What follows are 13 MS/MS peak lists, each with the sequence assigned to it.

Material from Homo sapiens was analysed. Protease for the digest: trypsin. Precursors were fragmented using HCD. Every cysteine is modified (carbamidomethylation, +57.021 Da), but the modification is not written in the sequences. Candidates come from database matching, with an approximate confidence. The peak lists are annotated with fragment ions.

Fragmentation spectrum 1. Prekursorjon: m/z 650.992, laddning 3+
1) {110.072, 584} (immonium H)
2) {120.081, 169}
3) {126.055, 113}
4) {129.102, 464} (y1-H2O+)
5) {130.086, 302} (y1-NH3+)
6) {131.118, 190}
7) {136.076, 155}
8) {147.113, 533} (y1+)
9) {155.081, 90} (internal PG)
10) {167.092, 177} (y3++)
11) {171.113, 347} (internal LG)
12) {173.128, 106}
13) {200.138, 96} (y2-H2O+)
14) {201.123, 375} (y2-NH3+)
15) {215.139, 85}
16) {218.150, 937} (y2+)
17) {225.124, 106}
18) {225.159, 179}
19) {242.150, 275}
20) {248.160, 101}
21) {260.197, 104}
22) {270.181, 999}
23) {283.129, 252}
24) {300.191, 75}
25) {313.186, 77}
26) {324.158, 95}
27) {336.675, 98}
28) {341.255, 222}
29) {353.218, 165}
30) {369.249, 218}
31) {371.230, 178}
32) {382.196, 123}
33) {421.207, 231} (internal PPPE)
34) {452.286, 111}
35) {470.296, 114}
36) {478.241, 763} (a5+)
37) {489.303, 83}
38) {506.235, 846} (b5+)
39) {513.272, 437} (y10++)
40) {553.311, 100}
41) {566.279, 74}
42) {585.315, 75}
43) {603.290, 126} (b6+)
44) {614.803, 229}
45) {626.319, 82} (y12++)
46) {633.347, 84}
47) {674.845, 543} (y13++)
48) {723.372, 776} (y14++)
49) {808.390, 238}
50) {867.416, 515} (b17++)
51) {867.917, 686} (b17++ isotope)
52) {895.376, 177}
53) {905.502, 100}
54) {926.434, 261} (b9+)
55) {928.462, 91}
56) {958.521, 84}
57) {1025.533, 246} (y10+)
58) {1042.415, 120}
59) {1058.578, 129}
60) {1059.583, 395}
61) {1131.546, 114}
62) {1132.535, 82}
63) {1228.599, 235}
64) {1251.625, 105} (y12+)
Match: (-17.03)-QSLGHPPPEPGPDRVADAK
Certainty: 0.90
Also possible: n/a
Residues the ladder does not order: Q1-H5, P8-E9, P10-A16

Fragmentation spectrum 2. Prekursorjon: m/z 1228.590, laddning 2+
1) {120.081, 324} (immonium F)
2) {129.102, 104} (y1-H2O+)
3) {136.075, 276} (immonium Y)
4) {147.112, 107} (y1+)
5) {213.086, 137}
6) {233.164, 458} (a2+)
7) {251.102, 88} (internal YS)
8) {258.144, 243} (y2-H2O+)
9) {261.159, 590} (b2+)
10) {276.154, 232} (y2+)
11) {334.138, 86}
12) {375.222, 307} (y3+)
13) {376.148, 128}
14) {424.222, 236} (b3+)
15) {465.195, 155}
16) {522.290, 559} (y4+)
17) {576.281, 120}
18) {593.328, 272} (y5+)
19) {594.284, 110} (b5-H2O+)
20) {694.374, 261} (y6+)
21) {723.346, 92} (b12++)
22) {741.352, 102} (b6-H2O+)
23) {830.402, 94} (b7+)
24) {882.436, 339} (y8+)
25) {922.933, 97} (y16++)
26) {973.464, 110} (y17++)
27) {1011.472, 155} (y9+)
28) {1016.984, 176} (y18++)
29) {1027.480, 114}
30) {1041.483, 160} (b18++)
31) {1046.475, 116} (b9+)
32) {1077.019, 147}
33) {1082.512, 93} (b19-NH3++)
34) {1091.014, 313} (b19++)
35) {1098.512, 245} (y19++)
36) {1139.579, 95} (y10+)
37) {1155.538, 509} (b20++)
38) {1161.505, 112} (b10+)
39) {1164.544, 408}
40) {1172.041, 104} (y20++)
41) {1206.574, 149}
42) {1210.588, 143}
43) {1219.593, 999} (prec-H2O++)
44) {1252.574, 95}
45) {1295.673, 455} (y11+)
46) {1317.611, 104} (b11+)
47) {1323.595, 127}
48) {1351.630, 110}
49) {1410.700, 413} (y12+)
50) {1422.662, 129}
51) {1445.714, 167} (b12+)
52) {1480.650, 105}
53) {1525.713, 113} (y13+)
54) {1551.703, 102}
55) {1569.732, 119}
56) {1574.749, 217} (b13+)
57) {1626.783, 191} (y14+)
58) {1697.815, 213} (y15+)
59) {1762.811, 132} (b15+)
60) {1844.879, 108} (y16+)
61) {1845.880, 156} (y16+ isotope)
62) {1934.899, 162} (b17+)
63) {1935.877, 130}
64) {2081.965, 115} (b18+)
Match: LFYSTFATDDRKEGMTAFVEK
Certainty: 0.99
Also possible: n/a
Residues the ladder does not order: G14-M15

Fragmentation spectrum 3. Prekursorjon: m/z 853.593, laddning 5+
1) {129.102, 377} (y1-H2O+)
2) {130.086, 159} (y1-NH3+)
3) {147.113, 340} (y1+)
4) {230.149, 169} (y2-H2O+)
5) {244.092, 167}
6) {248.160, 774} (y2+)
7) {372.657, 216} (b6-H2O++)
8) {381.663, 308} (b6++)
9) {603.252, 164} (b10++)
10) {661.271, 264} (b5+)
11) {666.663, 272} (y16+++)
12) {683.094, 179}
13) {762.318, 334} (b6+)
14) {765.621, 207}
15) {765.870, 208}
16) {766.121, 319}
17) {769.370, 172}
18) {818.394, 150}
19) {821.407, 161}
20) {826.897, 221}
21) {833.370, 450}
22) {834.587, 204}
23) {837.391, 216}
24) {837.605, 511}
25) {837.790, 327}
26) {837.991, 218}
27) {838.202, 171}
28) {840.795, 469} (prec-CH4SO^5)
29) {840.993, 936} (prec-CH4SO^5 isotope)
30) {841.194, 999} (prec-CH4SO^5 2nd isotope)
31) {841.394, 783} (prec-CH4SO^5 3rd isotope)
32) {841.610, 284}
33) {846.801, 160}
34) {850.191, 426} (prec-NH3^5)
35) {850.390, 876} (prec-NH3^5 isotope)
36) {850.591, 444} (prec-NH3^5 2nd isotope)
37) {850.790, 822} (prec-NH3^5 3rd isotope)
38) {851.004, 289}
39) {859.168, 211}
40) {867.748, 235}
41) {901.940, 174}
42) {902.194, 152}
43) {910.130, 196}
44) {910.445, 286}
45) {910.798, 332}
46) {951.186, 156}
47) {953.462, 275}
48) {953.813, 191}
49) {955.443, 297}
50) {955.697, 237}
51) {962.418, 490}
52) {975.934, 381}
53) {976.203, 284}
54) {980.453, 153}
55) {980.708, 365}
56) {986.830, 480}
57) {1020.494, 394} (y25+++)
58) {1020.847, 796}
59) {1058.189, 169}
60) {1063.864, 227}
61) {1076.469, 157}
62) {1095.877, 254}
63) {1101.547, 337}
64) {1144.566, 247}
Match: RM(+15.99)QNDTAENETTEKEEKSESRQERYEIEETETVTK
Certainty: 0.90
Also possible: n/a
Residues the ladder does not order: R1-D5, A7-E10, T11-E19, S20-V33

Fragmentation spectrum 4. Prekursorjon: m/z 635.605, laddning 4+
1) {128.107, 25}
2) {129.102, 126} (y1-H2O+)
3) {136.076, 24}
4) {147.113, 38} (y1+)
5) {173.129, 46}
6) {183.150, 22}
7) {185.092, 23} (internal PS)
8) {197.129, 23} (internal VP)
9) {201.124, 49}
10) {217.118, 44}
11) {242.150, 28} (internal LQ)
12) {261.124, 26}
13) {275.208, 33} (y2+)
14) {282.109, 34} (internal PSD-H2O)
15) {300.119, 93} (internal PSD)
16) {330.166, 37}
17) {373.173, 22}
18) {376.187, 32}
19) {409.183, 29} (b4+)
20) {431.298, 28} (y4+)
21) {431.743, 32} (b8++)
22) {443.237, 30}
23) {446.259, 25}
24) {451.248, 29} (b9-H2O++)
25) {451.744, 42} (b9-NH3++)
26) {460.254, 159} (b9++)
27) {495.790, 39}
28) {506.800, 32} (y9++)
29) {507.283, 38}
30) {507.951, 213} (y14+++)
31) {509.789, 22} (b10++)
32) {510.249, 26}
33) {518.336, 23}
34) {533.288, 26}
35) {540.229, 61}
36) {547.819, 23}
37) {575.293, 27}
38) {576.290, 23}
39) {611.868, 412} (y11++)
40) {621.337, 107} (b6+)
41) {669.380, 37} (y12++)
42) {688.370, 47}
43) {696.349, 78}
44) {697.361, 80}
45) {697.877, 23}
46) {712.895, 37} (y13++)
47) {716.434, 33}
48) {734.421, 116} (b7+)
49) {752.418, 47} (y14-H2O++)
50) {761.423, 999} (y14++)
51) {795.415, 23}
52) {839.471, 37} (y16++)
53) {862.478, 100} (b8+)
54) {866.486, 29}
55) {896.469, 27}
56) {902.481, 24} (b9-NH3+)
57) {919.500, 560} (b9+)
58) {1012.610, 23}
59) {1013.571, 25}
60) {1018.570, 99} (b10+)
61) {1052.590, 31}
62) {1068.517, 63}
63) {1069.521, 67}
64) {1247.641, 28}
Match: DGVHVLLQGVPSDPLPARQEGVKK
Certainty: 0.99
Also possible: n/a
Residues the ladder does not order: D1-H4, V5-L6, P14-L15, P16-E20, G21-V22

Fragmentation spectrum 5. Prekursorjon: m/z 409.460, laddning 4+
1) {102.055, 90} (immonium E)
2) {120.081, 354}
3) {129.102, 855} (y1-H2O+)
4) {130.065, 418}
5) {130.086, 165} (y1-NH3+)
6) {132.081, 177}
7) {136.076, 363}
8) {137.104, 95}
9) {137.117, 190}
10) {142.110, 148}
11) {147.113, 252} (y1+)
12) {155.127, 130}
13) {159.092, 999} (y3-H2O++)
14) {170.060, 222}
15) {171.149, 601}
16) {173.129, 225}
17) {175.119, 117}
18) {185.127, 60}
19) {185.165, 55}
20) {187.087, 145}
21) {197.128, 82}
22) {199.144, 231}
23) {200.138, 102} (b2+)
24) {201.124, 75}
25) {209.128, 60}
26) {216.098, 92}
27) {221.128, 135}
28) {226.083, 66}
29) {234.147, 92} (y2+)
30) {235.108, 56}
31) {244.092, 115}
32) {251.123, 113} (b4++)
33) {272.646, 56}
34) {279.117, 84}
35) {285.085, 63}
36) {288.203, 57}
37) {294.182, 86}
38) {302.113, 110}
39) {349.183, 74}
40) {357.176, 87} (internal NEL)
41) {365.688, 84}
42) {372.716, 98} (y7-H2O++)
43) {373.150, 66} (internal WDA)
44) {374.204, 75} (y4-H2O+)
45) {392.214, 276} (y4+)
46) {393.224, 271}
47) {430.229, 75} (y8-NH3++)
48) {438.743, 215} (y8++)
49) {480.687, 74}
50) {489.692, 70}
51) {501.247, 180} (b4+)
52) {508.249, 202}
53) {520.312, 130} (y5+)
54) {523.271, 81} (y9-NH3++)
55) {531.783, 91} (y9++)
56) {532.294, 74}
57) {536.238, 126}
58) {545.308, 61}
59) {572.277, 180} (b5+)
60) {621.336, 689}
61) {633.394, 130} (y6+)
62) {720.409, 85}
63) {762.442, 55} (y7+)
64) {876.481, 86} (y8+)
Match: AKWDAWNELKGTSK at M+1
Certainty: 0.85
Also possible: n/a
Residues the ladder does not order: A1-K2, W3-D4, G11-T12

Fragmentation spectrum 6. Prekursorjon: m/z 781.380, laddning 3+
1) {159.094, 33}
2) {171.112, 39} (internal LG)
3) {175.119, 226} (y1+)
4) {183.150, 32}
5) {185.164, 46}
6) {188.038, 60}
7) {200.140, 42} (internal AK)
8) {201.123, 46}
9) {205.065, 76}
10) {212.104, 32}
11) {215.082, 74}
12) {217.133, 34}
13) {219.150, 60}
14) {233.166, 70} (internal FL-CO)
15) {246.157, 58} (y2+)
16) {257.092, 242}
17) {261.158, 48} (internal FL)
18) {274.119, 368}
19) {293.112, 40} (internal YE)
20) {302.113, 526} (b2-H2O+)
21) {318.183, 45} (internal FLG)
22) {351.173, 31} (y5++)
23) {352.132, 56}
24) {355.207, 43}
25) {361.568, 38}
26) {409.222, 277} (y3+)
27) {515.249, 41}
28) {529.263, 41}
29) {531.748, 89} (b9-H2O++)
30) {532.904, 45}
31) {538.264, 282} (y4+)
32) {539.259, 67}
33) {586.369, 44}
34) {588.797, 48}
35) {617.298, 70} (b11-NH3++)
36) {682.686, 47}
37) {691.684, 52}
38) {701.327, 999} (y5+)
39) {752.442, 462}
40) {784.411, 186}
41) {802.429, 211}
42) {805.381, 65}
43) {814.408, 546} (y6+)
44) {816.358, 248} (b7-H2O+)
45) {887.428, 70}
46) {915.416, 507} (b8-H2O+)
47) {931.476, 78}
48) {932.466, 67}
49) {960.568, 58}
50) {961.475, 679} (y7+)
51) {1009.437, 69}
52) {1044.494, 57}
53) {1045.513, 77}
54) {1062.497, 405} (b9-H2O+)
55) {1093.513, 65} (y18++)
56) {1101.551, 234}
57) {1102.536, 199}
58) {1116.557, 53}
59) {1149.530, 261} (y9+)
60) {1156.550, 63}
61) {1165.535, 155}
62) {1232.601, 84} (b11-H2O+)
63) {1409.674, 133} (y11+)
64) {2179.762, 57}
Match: (+42.01)-NYAEAKDVFLGMFLYEYAR
Certainty: 0.99
Also possible: n/a
Residues the ladder does not order: Y2-V8, F9-L10, G11-M12

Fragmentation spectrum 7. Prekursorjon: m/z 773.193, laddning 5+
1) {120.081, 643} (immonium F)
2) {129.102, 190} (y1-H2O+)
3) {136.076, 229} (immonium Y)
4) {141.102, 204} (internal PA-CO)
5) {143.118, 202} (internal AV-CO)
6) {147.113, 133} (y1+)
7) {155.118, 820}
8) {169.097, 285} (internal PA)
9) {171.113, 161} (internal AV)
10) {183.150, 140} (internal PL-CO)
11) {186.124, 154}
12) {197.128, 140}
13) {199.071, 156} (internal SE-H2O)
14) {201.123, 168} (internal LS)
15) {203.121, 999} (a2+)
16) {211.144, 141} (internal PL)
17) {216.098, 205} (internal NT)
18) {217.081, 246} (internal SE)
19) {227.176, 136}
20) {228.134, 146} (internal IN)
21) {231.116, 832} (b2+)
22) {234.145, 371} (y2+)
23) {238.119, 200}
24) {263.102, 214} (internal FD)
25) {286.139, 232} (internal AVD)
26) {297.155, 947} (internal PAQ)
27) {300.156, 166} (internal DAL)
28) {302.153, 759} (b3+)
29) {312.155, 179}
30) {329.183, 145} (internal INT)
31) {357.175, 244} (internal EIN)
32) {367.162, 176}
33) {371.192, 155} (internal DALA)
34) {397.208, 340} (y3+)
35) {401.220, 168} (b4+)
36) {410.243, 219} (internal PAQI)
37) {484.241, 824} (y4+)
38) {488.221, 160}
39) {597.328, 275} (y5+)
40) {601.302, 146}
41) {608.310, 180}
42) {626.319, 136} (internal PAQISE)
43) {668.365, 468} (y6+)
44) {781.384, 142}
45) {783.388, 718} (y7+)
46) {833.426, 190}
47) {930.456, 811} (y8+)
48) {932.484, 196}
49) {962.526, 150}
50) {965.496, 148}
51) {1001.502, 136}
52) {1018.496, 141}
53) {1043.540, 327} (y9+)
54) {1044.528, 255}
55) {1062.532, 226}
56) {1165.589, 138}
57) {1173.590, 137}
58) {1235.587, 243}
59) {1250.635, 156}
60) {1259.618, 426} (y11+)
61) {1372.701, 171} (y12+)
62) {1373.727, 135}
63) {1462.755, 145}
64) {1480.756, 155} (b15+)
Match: VMAVDALASSHPLSTPASEINTPAQISELFDAISYSK at M+1
Certainty: 0.90
Also possible: n/a
Residues the ladder does not order: V1-M2, D5-T15, P16-Q25, S27-E28

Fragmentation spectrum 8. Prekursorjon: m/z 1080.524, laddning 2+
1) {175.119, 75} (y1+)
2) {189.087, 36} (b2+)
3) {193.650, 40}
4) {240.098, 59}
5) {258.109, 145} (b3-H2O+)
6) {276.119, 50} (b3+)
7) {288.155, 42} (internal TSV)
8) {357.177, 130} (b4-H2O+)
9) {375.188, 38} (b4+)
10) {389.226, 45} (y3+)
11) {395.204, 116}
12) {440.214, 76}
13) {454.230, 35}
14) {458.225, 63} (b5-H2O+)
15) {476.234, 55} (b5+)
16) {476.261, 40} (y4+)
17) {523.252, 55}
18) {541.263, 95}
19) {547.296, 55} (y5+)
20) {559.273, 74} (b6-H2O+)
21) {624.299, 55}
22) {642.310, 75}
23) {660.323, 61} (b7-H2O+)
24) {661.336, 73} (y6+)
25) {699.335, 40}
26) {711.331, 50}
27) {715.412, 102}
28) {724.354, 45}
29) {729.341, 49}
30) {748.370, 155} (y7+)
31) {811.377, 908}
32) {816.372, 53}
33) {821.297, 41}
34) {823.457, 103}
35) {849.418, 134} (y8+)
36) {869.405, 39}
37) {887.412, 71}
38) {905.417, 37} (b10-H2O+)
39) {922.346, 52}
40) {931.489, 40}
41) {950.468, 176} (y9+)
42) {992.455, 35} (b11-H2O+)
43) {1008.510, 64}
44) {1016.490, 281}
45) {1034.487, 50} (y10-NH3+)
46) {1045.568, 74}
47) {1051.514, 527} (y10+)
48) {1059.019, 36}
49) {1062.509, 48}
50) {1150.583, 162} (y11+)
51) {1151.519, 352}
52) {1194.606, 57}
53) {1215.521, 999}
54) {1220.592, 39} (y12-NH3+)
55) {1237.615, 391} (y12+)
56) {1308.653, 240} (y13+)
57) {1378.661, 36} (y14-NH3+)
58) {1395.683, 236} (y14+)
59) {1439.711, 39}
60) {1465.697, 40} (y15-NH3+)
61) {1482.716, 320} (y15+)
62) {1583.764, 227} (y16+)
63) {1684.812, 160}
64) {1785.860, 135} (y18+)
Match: STSVTTTSSASVTTTSNASGR(+0.98)R
Certainty: 0.95
Also possible: n/a
Residues the ladder does not order: S1-T2, G20-R21

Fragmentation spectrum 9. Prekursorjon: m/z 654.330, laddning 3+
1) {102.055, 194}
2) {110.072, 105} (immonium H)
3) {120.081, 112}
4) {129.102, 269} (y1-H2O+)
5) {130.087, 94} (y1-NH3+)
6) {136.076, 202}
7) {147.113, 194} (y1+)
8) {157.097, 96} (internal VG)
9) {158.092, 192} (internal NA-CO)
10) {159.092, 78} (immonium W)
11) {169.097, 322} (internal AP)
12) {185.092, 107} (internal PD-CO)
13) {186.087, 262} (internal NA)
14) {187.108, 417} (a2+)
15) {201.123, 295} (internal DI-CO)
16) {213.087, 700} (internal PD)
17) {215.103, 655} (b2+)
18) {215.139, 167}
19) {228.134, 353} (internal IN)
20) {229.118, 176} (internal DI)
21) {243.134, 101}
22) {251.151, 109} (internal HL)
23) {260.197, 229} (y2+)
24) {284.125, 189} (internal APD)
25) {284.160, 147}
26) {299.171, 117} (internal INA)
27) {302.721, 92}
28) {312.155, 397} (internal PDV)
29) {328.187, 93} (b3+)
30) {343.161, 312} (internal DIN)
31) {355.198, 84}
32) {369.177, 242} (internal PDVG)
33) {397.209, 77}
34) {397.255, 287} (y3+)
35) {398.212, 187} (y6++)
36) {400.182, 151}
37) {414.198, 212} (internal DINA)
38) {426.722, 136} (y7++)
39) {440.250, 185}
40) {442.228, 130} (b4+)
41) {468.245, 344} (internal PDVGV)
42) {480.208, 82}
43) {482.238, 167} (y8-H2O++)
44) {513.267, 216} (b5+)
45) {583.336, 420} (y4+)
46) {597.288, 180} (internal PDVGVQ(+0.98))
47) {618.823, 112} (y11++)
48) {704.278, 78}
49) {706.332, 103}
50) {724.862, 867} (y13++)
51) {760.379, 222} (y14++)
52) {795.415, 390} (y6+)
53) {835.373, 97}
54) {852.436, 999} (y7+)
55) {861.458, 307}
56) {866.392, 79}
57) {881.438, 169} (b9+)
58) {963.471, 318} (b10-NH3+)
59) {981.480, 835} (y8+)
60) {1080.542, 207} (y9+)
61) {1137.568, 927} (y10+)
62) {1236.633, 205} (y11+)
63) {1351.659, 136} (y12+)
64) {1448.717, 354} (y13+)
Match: VDINAPDVGVQ(+0.98)GPDWHLK
Certainty: 0.99
Also possible: n/a
Residues the ladder does not order: V1-D2, P13-D14

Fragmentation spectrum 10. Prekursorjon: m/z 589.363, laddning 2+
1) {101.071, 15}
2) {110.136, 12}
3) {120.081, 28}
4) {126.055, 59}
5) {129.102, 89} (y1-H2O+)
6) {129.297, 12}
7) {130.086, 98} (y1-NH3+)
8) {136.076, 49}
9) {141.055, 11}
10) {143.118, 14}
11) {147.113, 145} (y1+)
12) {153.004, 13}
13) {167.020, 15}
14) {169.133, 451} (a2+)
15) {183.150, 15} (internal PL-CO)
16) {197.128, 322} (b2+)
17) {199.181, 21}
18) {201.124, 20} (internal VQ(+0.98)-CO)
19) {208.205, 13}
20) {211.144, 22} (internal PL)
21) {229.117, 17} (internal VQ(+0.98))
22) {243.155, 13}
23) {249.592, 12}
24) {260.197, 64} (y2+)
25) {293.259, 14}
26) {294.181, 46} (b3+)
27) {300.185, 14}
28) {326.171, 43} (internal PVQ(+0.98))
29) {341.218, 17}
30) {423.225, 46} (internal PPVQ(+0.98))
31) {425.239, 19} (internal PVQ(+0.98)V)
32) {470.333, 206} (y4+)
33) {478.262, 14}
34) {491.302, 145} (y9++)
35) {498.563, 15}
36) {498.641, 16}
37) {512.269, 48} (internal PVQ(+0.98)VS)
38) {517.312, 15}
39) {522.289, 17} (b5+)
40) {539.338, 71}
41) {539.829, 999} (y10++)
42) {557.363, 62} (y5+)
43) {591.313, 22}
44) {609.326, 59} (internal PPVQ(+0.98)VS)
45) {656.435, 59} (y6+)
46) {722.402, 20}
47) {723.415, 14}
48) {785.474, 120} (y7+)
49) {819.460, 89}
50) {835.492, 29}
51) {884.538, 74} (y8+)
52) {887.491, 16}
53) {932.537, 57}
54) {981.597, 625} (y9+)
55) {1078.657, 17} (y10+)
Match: VPPVQ(+0.98)VSPLIK
Certainty: 0.99
Also possible: n/a
Residues the ladder does not order: P8-L9

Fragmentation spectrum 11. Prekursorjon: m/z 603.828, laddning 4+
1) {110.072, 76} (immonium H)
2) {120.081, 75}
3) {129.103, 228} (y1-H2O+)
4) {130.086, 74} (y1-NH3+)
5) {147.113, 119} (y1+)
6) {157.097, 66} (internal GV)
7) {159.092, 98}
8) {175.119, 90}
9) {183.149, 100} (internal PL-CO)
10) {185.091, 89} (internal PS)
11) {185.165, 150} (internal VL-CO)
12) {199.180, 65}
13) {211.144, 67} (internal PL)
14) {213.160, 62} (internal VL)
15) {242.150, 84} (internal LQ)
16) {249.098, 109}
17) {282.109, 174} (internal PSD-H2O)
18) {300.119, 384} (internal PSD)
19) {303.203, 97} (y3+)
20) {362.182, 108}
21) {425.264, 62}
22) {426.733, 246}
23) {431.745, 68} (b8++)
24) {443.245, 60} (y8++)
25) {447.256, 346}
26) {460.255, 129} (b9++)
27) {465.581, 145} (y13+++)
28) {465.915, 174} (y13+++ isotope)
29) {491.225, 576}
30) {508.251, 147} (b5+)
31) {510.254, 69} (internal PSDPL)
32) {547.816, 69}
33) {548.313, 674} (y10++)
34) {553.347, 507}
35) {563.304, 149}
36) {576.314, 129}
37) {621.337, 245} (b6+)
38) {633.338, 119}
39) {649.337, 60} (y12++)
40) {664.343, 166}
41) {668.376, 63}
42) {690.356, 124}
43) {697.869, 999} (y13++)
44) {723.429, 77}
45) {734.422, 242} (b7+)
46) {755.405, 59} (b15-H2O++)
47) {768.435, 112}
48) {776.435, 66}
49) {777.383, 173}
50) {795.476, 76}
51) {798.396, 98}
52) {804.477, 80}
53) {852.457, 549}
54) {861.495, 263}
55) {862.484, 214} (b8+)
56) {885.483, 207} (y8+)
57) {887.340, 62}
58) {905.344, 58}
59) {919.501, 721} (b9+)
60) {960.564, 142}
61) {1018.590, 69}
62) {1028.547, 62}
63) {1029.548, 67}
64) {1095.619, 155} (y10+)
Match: DGVHVLLQGVPSDPLPARQ(+0.98)EGVK
Certainty: 0.99
Also possible: n/a
Residues the ladder does not order: D1-V5, S12-D13, P14-L15, P16-E20, G21-V22

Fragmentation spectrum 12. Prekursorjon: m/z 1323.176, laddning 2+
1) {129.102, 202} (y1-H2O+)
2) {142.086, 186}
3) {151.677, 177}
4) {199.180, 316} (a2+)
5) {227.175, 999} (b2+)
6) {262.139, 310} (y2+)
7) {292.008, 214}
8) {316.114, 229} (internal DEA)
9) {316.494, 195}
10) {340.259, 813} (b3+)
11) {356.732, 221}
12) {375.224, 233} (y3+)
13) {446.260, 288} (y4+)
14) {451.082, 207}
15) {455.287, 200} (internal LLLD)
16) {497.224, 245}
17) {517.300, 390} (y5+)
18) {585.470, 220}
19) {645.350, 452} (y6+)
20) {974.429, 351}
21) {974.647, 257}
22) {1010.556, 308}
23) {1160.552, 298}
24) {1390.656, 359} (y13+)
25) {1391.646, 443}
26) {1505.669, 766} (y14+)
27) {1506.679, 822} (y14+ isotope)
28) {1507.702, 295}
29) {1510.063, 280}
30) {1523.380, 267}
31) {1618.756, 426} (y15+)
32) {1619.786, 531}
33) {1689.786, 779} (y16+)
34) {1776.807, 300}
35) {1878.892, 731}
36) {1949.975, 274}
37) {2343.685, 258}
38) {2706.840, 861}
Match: ILLLDEATSALDTESEAEVQAALDK
Certainty: 0.90
Also possible: n/a
Residues the ladder does not order: L4-S9, T13-V19, D24-K25

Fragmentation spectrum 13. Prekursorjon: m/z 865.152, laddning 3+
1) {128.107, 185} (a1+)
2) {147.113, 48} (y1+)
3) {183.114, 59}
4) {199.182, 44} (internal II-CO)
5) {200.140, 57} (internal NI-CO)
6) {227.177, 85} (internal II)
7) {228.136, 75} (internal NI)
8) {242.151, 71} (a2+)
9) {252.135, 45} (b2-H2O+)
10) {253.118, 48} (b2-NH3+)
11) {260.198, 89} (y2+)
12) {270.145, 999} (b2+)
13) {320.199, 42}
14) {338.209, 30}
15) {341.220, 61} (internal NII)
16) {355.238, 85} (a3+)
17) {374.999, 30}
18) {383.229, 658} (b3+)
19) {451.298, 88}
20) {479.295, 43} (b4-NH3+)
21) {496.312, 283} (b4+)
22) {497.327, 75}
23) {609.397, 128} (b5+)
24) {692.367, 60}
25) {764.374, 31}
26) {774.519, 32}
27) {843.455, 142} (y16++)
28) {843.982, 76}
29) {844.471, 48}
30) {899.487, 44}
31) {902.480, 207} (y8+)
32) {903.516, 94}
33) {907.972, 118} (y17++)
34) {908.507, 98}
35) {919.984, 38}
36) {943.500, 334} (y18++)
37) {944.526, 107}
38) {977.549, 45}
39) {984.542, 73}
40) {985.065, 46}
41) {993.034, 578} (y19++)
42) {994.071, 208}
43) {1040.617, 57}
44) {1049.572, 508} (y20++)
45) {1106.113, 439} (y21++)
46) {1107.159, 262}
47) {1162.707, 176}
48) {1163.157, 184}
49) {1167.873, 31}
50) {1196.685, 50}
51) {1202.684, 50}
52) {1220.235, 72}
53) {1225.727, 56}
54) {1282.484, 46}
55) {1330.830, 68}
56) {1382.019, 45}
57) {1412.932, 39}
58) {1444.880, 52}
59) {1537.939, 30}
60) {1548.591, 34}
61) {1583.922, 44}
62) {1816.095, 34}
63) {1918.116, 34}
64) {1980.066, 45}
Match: (+42.01)-LNIIIVAEGAIDKNGKPITSEDIK
Certainty: 0.90
Also possible: n/a
Residues the ladder does not order: L1-N2, G9-K16, P17-D22